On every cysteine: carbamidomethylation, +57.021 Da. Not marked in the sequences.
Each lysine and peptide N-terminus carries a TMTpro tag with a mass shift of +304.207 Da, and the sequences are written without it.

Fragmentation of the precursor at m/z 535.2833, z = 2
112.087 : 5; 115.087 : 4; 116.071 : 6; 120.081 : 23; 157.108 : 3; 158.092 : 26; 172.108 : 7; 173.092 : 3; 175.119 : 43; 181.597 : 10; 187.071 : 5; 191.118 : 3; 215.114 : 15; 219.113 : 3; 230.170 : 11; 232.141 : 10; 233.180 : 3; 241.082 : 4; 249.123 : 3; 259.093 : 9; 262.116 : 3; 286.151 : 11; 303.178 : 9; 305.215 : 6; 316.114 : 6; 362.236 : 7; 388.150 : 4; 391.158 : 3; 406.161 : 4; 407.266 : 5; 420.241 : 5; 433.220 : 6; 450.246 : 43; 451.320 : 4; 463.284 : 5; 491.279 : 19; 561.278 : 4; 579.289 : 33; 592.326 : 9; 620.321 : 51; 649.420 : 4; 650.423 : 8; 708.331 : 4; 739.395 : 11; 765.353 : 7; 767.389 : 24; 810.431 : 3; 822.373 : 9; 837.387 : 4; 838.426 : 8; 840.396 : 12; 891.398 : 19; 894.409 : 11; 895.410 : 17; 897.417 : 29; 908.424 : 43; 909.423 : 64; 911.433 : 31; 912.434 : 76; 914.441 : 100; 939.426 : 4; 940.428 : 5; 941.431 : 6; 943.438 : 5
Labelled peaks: 175.119 [y1+] | 232.141 [y2+] | 303.178 [y3+] | 450.246 [y4+] | 579.289 [y5+] | 708.331 [y6+] | 362.236 [b1+] | 491.279 [b2+] | 620.321 [b3+] | 767.389 [b4+] | 838.426 [b5+] | 157.108 [y1-H2O+] | 158.092 [y1-NH3+] | 215.114 [y2-NH3+] | 286.151 [y3-NH3+] | 433.220 [y4-NH3+] | 561.278 [y5-H2O+] | 463.284 [a2+] | 592.326 [a3+] | 739.395 [a4+] | 810.431 [a5+] | 388.150 [int EEF-H2O] | 406.161 [int EEF] | 112.087 [imm. R-NH3] | 120.081 [imm. F] | 305.215 [tag ion]
Interpretation: GEEFAGR
Confidence: 99%
PTMs: only the fixed ones; Formula: C40[13C]7H73N11[15N]2O15; Precursor mass error: -0.4 ppm; Intensity explained: 41%; Measured neutral mass: 1068.552 Da

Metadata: Species of origin: Mus musculus. The sample: material: liver; mixed channels: liver from 8 mouse strains (129S1/SvImJ, A/J, C57BL/6J, CAST/EiJ, NOD/ShiLtJ, NZO/HlLtJ, PWK/PhJ, WSB/EiJ). Digested with trypsin. The spectra come from Orbitrap Eclipse, and fragmentation was by HCD.